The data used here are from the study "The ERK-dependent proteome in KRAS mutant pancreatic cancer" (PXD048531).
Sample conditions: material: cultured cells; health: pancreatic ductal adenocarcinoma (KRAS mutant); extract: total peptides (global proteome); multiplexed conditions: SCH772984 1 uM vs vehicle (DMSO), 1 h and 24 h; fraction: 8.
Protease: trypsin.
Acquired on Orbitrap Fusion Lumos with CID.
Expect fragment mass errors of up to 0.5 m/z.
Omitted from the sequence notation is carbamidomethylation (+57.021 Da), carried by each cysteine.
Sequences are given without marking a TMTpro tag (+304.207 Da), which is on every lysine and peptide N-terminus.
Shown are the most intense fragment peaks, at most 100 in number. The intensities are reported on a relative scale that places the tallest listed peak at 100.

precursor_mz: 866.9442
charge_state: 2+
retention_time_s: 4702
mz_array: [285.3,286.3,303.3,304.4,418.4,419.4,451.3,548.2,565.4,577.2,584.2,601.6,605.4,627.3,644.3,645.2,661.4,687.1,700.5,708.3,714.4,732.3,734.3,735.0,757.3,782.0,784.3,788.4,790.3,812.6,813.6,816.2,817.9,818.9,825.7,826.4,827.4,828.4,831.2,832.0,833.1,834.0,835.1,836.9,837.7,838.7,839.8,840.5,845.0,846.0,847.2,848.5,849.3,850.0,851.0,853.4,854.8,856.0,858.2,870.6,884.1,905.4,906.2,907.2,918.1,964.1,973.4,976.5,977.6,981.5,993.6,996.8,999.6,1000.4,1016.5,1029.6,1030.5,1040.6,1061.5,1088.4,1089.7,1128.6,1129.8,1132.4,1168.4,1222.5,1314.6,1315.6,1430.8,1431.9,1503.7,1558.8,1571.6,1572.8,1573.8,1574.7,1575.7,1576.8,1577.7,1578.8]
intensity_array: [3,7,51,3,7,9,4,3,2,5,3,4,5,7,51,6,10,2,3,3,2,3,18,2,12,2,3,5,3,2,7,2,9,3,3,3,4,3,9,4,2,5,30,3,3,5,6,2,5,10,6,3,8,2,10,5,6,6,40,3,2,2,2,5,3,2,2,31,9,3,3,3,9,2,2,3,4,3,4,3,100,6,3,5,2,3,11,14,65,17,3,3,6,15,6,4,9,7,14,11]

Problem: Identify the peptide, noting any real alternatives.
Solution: NWEEIIPEDQR, almost certain, 99%

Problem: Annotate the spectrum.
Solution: {"y2": 303.3, "b1": 419.4, "b2": 605.4, "y5-17": 627.3, "y5": 644.3, "y5+i": 645.2, "b3": 734.3, "y6": 757.3, "p-18^2": 858.2, "b5": 976.5, "b5+i": 977.6, "y8-18": 981.5, "y8": 999.6, "y8+i": 1000.4, "b6": 1089.7, "y9": 1128.6, "y9+i": 1129.8, "y10": 1314.6, "b8": 1315.6, "b9": 1430.8, "b9+i": 1431.9, "b10": 1558.8}

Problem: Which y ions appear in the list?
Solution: y2, y5, y6, y8, y9 and y10.

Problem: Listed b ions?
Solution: b1, b2, b3, b5, b6, b8, b9 and b10.